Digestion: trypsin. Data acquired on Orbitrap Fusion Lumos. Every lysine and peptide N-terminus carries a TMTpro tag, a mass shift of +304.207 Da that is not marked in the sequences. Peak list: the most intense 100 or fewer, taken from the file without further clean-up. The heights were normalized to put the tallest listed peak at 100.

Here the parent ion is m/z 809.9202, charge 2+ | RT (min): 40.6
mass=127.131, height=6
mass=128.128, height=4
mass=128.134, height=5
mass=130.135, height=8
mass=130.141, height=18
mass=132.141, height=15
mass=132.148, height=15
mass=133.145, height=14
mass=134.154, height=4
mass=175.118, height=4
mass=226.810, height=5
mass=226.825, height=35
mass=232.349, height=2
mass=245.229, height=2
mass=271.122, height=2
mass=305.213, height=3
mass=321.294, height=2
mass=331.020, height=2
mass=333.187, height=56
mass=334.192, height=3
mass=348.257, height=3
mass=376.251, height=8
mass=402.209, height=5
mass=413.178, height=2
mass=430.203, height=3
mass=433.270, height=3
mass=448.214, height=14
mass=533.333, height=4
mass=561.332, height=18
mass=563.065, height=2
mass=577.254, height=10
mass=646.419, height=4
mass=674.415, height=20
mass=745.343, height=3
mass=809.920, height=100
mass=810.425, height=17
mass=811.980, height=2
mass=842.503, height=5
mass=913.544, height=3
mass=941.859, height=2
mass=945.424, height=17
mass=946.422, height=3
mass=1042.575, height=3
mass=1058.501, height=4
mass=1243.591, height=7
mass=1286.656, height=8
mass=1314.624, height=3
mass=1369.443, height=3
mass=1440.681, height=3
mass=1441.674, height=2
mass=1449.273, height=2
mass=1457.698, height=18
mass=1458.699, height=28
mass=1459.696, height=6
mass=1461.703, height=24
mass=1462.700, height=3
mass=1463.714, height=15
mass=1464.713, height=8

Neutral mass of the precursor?
1617.826 Da, obtained as 2 × (m/z − 1.00728).

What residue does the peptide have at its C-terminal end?
Arginine [R].

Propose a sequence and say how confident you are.
AGQLPAAEEN[Deamidated]GTR
Assignment confidence: high, 99%

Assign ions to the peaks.
809.92,precursor 2+
333.19,y3
674.42,b4
561.33,b3
130.14,reporter
810.43,precursor 2+ M+1
945.42,y9
132.15,reporter
132.14,reporter
448.21,y4
133.15,reporter
577.25,y5
130.14,reporter
1286.66,b10
376.25,b1
1243.59,y12
127.13,reporter
128.13,reporter
842.50,b6
1058.50,y10
646.42,a4
533.33,a3
175.12,y1
128.13,reporter
134.15,reporter
430.20,y4-H2O
913.54,b7
1042.58,b8
946.42,y9 M+1
305.21,intact tag
334.19,y3 M+1
348.26,a1
433.27,b2

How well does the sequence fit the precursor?
The calculated m/z equals 809.9214; accordingly, the error equals -1.5 ppm.

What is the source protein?
Metallo-beta-lactamase superfamily protein (Bd1301, Q6MNF6), residues 266 to 278.

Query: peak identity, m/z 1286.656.
The ion observed at m/z 1286.656 is b10. It represents the first 10 residues (AGQLPAAEEN), charge 1+.

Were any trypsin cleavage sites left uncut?
No missed sites.